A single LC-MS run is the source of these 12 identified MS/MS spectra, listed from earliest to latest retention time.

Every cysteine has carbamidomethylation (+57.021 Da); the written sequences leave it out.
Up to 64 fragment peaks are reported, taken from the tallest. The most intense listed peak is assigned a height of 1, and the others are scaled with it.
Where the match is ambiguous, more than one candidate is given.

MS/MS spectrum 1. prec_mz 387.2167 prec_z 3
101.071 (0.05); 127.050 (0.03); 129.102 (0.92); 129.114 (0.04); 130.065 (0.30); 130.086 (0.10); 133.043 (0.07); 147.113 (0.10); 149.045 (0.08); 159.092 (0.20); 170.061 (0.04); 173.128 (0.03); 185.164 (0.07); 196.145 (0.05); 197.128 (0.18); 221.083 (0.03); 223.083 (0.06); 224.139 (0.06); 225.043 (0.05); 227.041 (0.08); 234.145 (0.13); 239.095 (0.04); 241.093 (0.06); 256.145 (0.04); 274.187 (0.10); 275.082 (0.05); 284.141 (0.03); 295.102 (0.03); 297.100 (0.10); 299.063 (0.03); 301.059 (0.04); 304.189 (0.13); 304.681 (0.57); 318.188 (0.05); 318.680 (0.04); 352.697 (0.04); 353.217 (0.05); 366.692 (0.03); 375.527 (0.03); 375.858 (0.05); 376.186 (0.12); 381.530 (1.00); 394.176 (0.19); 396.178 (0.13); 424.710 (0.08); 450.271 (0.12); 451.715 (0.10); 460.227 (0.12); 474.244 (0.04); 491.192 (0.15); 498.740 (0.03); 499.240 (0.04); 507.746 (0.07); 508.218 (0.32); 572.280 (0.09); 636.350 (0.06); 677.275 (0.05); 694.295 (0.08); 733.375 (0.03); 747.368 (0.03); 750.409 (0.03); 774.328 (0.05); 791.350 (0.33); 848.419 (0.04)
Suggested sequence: LVVTDKDDVR, probability 90%
Formula: C49H86N14O18
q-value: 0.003
Measured neutral mass: 1158.628 Da
Annotated peaks: y2 at 274.187 | y6 at 747.368 | y7 at 848.419 | y7^2 at 424.710 | y8^2 at 474.244 | a2 at 185.164 | imm(R) at 129.114
Likely co-fragmented peptide: QLKPWNCSK, charge 3, m/z 387.53; its peaks: y1 at 147.113 | y2 at 234.145 | y3 at 394.176 | y4 at 508.218 | y5 at 694.295 | y6 at 791.350

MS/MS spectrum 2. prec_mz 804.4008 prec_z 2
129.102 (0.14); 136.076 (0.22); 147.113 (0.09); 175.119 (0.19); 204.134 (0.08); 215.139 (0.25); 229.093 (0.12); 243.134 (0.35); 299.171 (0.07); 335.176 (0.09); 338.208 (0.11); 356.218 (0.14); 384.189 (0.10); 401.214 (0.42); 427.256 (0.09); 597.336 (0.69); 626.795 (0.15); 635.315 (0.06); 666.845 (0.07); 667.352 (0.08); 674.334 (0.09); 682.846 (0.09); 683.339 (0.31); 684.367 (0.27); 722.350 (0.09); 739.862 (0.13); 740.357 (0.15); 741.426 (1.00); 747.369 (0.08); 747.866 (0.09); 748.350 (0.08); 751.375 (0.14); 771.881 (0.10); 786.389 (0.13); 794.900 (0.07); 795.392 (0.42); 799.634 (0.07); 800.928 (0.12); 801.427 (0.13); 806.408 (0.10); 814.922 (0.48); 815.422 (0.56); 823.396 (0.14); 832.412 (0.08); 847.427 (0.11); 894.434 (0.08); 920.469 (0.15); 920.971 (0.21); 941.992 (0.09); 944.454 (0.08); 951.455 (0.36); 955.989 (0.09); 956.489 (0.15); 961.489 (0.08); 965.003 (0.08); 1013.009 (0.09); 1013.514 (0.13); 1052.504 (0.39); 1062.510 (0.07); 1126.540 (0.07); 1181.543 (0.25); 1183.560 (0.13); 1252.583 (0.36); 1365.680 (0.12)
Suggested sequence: EIIAETGATSGKDMGK, probability 98%
Formula: C66H114N18O26S
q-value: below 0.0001
Measured neutral mass: 1606.787 Da
Annotated peaks: y1 at 147.113 | y2 at 204.134 | y3 at 335.176 | y6 at 635.315 | y7 at 722.350 | y8 at 823.396 | y9 at 894.434 | y10 at 951.455 | y11 at 1052.504 | y12 at 1181.543 | y13 at 1252.583 | y13^2 at 626.795 | y14 at 1365.680 | y14^2 at 683.339 | b2 at 243.134 | b3 at 356.218 | b4 at 427.256 | y1-18 at 129.102 | y14-18^2 at 674.334 | b3-18 at 338.208 | a2 at 215.139 | p-18^2 at 795.392

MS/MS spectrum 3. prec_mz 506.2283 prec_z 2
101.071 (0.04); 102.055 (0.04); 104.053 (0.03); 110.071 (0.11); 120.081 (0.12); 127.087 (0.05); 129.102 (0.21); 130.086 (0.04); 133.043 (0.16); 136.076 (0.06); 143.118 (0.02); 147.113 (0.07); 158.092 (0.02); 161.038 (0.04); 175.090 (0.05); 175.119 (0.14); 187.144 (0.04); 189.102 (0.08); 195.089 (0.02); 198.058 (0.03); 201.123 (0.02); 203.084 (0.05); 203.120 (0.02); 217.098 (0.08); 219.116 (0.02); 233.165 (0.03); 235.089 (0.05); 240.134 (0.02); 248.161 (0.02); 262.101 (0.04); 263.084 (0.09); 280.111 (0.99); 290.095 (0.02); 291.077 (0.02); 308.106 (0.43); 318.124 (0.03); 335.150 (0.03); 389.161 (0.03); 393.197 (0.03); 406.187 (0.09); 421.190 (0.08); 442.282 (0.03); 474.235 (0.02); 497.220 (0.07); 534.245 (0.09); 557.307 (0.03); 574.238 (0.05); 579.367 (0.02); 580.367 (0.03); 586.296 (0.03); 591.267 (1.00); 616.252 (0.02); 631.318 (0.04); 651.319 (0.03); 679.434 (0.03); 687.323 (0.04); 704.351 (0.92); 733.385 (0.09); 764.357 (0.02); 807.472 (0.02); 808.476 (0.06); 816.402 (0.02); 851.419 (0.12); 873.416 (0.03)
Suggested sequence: CFIGQACR, probability 99%
Formula: C41H66N14O12S2
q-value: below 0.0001
Measured neutral mass: 1010.442 Da
Annotated peaks: y1 at 175.119 | y2 at 335.150 | y3 at 406.187 | y4 at 534.245 | y5 at 591.267 | y6 at 704.351 | y7 at 851.419 | b2 at 308.106 | b3 at 421.190 | y1-17 at 158.092 | y2-17 at 318.124 | y3-17 at 389.161 | y5-17 at 574.238 | y6-17 at 687.323 | b2-18 at 290.095 | a1 at 133.043 | a2 at 280.111 | a3 at 393.197 | p-18^2 at 497.220 | imm(Q) at 101.071 | imm(F) at 120.081

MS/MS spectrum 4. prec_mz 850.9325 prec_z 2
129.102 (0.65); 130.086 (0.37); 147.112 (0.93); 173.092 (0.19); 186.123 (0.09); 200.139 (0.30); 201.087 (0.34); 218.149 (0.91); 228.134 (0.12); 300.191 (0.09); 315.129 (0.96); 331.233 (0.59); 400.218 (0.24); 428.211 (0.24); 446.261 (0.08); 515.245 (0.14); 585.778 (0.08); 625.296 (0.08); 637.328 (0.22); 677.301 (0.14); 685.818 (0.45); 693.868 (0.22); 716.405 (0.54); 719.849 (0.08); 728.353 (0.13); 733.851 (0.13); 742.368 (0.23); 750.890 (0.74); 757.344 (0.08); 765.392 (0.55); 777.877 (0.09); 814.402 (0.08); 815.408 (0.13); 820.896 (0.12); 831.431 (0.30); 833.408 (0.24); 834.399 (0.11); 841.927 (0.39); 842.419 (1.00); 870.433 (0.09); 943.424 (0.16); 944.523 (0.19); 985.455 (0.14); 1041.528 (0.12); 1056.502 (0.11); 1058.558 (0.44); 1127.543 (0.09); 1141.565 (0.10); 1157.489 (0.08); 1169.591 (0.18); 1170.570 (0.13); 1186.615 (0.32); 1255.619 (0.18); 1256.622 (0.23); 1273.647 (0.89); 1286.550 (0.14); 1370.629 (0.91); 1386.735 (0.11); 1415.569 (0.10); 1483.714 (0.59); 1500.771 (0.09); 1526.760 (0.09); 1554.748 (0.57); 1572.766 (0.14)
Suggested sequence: AENLSQNIDRNDLAK, probability 99%
Formula: C69H117N23O27
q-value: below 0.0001
Measured neutral mass: 1699.850 Da
Annotated peaks: y1 at 147.112 | y2 at 218.149 | y3 at 331.233 | y4 at 446.261 | y6 at 716.405 | y7 at 831.431 | y9 at 1058.558 | y10 at 1186.615 | y11 at 1273.647 | y11^2 at 637.328 | y12 at 1386.735 | y12^2 at 693.868 | y13 at 1500.771 | y13^2 at 750.890 | y14^2 at 815.408 | b2 at 201.087 | b3 at 315.129 | b4 at 428.211 | b5 at 515.245 | b7 at 757.344 | b8 at 870.433 | b9 at 985.455 | b10 at 1141.565 | b12 at 1370.629 | b12^2 at 685.818 | b13 at 1483.714 | b14 at 1554.748 | b14^2 at 777.877 | y1-18 at 129.102 | y1-17 at 130.086 | y2-18 at 200.139 | y7-17 at 814.402 | y9-17 at 1041.528 | y10-17 at 1169.591 | y11-17 at 1256.622 | b6-18 at 625.296 | b12-17^2 at 677.301 | b13-17^2 at 733.851 | a2 at 173.092 | a4 at 400.218 | a14 at 1526.760 | p-18^2 at 841.927 | p-17^2 at 842.419 | internal-NL at 228.134

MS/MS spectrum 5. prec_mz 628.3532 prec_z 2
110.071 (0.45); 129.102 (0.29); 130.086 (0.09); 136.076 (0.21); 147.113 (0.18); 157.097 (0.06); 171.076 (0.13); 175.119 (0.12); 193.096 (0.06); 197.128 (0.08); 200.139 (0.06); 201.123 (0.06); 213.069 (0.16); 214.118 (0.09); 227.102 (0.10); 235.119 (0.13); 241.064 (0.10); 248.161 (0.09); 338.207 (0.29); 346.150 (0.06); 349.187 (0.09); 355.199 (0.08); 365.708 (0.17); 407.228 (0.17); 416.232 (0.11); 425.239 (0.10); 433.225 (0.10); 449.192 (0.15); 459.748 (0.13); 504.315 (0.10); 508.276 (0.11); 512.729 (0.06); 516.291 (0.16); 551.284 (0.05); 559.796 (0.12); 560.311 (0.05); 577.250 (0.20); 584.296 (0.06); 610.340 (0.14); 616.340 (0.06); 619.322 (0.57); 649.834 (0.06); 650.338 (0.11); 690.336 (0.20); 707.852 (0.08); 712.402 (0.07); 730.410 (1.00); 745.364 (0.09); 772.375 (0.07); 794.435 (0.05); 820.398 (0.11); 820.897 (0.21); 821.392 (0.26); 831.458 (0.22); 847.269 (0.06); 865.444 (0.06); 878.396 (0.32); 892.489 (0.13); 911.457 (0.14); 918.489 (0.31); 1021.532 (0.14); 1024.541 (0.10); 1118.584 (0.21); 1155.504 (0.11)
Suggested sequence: (-17.03)-QILSTPEKQTK, probability 90%
Formula: C55H94N14O19
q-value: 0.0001
Measured neutral mass: 1254.692 Da
Annotated peaks: y1 at 147.113 | y2 at 248.161 | y4 at 504.315 | y6 at 730.410 | y6^2 at 365.708 | y7 at 831.458 | y7^2 at 416.232 | y8 at 918.489 | y8^2 at 459.748 | y9^2 at 516.291 | b3 at 338.207 | b4 at 425.239 | y1-18 at 129.102 | y1-17 at 130.086 | y6-18 at 712.402 | b4-18 at 407.228 | b5-18 at 508.276 | a2 at 197.128 | internal-PEK at 355.199
Likely co-fragmented peptide: VGGYGMIQGGCR, charge 2, m/z 627.79; its peaks: b2 at 157.097 | y1 at 175.119 | b3 at 214.118 | y4 at 449.192 | y5 at 577.250 | y6 at 690.336 | y8 at 878.396 | y11 at 1155.504

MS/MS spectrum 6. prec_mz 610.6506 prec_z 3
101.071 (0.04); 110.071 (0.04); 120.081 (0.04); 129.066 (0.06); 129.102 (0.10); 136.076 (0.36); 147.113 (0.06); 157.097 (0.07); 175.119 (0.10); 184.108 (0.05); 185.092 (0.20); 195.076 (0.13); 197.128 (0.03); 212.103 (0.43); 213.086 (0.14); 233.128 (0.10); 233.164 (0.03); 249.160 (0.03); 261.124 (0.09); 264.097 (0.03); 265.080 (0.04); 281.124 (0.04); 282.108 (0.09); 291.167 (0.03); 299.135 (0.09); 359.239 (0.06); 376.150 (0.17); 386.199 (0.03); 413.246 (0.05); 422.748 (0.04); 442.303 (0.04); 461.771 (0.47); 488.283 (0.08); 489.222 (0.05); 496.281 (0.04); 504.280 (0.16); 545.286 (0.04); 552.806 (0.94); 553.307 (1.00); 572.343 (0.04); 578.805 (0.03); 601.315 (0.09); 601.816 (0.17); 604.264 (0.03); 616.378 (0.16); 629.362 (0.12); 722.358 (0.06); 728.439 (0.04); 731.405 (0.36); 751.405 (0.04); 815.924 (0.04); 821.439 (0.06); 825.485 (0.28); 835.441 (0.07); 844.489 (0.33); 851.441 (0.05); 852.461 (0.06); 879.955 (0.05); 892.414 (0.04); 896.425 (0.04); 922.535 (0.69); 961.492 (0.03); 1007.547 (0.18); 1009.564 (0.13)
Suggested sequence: AGAENRPAELSEYPVVK, probability 90%
Formula: C80H128N22O27
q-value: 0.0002
Measured neutral mass: 1828.930 Da
Annotated peaks: y1 at 147.113 | y4 at 442.303 | y7 at 821.439 | y13^2 at 751.405 | y14^2 at 815.924 | y15^2 at 851.441 | y16^2 at 879.955 | b2 at 129.066 | b9 at 896.425 | y1-18 at 129.102 | a2 at 101.071 | imm(Y) at 136.076

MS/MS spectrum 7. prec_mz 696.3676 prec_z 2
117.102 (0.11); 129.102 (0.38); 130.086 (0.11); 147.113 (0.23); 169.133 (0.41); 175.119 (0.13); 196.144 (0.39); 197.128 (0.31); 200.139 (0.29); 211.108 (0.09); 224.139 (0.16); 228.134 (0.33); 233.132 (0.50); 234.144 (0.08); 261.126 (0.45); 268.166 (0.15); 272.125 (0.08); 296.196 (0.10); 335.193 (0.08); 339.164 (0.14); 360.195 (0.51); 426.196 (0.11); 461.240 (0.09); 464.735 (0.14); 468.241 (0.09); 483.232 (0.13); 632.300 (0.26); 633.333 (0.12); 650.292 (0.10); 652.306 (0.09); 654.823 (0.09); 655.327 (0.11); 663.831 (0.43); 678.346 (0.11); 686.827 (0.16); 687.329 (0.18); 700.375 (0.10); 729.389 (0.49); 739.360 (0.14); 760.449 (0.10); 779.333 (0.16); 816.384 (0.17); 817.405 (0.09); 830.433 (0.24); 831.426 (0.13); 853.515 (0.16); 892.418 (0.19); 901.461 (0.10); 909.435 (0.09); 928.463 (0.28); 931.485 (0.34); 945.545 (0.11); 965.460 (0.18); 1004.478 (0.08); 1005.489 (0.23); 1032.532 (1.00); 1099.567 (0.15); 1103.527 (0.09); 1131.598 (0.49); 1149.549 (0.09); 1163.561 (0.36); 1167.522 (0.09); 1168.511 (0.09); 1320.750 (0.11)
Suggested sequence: M(+15.99)LVTTTPTIEGGR, probability 90%
Formula: C58H102N16O21S
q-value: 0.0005
Measured neutral mass: 1390.721 Da
Annotated peaks: y1 at 175.119 | y7 at 729.389 | y8 at 830.433 | y9 at 931.485 | y10 at 1032.532 | y11 at 1131.598 | b2 at 261.126 | b3 at 360.195 | b4 at 461.240 | b2-64 at 197.128 | b3-64 at 296.196 | a2 at 233.132

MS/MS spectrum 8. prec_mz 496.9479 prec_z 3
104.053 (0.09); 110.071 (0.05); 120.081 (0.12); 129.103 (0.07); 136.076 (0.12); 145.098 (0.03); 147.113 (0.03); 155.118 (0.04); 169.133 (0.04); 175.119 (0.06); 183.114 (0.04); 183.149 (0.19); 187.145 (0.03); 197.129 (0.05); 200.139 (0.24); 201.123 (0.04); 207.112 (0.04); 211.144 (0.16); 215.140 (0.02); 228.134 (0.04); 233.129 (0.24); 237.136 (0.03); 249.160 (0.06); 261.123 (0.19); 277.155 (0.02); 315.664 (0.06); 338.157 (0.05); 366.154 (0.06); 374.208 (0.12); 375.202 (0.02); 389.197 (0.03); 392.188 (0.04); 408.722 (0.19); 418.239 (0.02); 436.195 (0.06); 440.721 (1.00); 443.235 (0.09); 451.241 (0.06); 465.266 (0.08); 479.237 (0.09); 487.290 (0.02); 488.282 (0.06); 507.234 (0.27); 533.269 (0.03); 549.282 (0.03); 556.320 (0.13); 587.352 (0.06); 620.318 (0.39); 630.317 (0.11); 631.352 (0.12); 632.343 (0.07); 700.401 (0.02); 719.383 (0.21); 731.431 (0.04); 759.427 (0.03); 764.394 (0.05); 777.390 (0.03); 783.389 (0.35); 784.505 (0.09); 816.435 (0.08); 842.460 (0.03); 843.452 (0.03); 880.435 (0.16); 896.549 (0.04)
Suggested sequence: NIGGNHLPVVIAER, probability 90%
Formula: C65H109N21O19
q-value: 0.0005
Protein's organism: Bacteroides intestinalis
Measured neutral mass: 1487.822 Da
Annotated peaks: y1 at 175.119 | y3 at 375.202 | y4 at 488.282 | y5 at 587.352 | y8 at 896.549 | y12^2 at 631.352 | b2 at 228.134 | b9-17^2 at 443.235 | a2 at 200.139 | imm(H) at 110.071
Likely co-fragmented peptide: LPYLANM(+15.99)R, charge 2, m/z 497.26; its peaks: b2 at 211.144 | b3 at 374.208 | y3 at 436.195 | b4 at 487.290 | y4 at 507.234 | y5 at 620.318 | y7 at 880.435

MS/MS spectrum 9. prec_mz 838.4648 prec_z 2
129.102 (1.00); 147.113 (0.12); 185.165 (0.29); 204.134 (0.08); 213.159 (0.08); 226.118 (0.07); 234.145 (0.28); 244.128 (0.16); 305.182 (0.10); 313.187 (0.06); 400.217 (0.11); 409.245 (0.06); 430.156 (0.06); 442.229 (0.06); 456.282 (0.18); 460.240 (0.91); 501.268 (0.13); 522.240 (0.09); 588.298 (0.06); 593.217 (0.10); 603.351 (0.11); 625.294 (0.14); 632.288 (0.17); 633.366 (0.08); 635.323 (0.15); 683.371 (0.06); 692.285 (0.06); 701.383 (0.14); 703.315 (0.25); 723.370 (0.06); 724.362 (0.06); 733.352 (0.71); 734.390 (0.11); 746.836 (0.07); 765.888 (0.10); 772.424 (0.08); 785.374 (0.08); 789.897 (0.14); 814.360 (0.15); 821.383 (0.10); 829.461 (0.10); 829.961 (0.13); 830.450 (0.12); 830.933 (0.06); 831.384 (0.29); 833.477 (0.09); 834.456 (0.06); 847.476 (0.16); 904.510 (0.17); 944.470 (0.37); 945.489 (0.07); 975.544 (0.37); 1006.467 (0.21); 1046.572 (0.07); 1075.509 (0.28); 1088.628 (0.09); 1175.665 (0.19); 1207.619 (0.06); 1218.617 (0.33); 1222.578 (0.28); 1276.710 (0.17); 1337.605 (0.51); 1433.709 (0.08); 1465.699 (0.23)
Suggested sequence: VGDKTSIAATVTNLTGK, probability 99%
Formula: C71H126N20O26
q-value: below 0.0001
Measured neutral mass: 1674.915 Da
Annotated peaks: y1 at 147.113 | y2 at 204.134 | y3 at 305.182 | y6 at 633.366 | y8 at 833.477 | y9 at 904.510 | y10 at 975.544 | y11 at 1088.628 | y12 at 1175.665 | y13 at 1276.710 | b4 at 400.217 | b5 at 501.268 | b6 at 588.298 | b7 at 701.383 | b8 at 772.424 | b7-18 at 683.371 | a2 at 129.102 | a3 at 244.128 | p-18^2 at 829.461 | p-17^2 at 829.961
Likely co-fragmented peptide: VIKDFMIQAGDPESK, charge 2, m/z 839.43; its peaks: b2 at 213.159 | y2 at 234.145 | b4 at 456.282 | y4 at 460.240 | b5 at 603.351 | y6 at 632.288 | b6 at 734.390 | y8 at 831.384 | b7 at 847.476 | y9 at 944.470 | b9 at 1046.572 | y10 at 1075.509 | b11 at 1218.617 | y11 at 1222.578 | y12 at 1337.605 | y13 at 1465.699

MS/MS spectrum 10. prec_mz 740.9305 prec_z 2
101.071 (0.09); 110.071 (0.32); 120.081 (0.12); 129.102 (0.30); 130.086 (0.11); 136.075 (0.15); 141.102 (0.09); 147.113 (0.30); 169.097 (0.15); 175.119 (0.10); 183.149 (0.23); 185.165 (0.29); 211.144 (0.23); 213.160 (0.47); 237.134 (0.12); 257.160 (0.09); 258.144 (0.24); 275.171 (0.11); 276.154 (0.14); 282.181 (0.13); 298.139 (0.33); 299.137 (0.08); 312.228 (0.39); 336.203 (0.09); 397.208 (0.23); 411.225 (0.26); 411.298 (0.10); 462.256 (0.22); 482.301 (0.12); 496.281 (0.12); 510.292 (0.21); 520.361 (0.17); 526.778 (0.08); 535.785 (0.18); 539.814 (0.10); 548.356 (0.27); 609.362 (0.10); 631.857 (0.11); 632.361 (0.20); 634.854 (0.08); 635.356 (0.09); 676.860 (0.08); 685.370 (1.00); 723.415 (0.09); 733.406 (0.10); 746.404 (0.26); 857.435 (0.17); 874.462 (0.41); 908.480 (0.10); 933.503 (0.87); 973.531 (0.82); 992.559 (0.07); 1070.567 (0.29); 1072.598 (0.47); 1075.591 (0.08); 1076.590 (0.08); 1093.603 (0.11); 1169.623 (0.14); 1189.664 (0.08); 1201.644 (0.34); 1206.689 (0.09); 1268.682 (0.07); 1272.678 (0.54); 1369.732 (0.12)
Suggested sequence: VLVVHPFAETIQK, probability 99%
Formula: C70H113N17O18
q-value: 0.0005
Measured neutral mass: 1479.846 Da
Annotated peaks: y1 at 147.113 | y2 at 275.171 | y8 at 933.503 | y9 at 1070.567 | y9^2 at 535.785 | y10 at 1169.623 | y11^2 at 634.854 | b2 at 213.160 | b3 at 312.228 | b4 at 411.298 | b5 at 548.356 | b9 at 992.559 | b10 at 1093.603 | b11 at 1206.689 | y1-18 at 129.102 | y1-17 at 130.086 | y2-18 at 257.160 | y2-17 at 258.144 | y9-18^2 at 526.778 | b10-18 at 1075.591 | a2 at 185.165 | a5 at 520.361 | internal-VVH at 336.203 | imm(Q) at 101.071 | imm(H) at 110.071 | imm(F) at 120.081 | y11^2 M+1 at 635.356 | b10-18 M+1 at 1076.590
Likely co-fragmented peptide: LPAEVVQNGISVEK, charge 2, m/z 741.91; its peaks: b2 at 211.144 | y2 at 276.154 | b3 at 282.181 | b4 at 411.225 | y4 at 462.256 | b5 at 510.292 | b6 at 609.362 | y6 at 632.361 | y7 at 746.404 | y8 at 874.462 | b9 at 908.480 | y9 at 973.531 | y10 at 1072.598 | y11 at 1201.644 | y12 at 1272.678 | y13 at 1369.732

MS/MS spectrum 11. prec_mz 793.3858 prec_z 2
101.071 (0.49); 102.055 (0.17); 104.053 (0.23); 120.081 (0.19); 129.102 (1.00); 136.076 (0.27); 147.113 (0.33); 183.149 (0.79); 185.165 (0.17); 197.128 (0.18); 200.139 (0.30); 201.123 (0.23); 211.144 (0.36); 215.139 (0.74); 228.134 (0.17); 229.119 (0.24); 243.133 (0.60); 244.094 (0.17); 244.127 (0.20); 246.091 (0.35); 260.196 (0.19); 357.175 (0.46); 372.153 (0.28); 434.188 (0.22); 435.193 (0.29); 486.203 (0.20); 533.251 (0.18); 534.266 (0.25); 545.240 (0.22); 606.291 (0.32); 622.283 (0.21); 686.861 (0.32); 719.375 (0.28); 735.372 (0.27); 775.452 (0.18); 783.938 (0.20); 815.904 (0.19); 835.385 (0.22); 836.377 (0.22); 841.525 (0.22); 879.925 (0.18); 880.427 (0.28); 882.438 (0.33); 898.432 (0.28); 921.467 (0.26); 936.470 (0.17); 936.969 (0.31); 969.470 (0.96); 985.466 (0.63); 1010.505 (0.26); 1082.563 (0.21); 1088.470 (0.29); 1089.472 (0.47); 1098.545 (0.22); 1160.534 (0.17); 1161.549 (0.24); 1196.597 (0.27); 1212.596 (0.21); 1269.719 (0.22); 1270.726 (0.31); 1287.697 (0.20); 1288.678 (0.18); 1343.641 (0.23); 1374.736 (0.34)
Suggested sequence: EIM(+15.99)NLSYLAEQMK, probability 95%
Formula: C68H112N16O23S2
Measured neutral mass: 1584.757 Da
Annotated peaks: y1 at 147.113 | y5 at 606.291 | y6 at 719.375 | y7 at 882.438 | y8 at 969.470 | y9 at 1082.563 | y10 at 1196.597 | y11 at 1343.641 | b2 at 243.133 | y1-18 at 129.102 | b4-18 at 486.203 | a1 at 102.055 | a2 at 215.139 | imm(Q) at 101.071 | imm(M) at 104.053 | imm(Y) at 136.076

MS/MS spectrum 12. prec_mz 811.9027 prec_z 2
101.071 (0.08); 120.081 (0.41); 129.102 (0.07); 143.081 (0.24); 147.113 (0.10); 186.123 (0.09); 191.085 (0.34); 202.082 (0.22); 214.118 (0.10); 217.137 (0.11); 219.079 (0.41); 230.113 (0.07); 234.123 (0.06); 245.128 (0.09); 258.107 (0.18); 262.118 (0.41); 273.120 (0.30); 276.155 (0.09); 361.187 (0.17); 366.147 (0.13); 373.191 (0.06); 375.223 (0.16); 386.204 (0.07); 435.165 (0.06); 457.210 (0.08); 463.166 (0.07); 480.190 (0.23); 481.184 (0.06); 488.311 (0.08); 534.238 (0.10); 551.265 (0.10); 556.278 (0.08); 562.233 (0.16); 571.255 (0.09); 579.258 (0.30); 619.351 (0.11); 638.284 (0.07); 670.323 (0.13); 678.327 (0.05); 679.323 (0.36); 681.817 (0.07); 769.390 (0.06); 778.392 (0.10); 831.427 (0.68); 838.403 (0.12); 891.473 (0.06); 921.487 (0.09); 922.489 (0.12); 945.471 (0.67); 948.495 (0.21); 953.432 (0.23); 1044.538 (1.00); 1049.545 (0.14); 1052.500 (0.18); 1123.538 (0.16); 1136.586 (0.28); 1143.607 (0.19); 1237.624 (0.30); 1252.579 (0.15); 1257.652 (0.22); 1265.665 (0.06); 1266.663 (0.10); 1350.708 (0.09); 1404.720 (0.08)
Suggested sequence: SMFNVVNPDMIVEK, probability 99%
Formula: C71H115N17O22S2
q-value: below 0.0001
Measured neutral mass: 1621.791 Da
Annotated peaks: y1 at 147.113 | y2 at 276.155 | y3 at 375.223 | y4 at 488.311 | y5 at 619.351 | y7 at 831.427 | y8 at 945.471 | y9 at 1044.538 | y10 at 1143.607 | y11 at 1257.652 | y12 at 1404.720 | b2 at 219.079 | b3 at 366.147 | b4 at 480.190 | b5 at 579.258 | b6 at 678.327 | y1-18 at 129.102 | b4-17 at 463.166 | b5-17 at 562.233 | a2 at 191.085 | a5 at 551.265 | internal-NV-28 at 186.123 | internal-NV at 214.118 | internal-FN-28 at 234.123 | internal-FN at 262.118 | internal-FNV at 361.187 | internal-PDMI at 457.210 | internal-PDMIV at 556.278 | imm(F) at 120.081

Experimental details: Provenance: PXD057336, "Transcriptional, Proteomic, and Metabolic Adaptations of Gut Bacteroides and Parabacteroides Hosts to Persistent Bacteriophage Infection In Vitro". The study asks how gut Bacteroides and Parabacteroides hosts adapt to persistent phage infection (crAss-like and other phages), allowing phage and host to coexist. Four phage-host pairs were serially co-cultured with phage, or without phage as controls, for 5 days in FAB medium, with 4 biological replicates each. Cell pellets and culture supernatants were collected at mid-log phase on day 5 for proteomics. Peptides were generated by digestion with trypsin. Instrument: Orbitrap Exploris 480, HCD.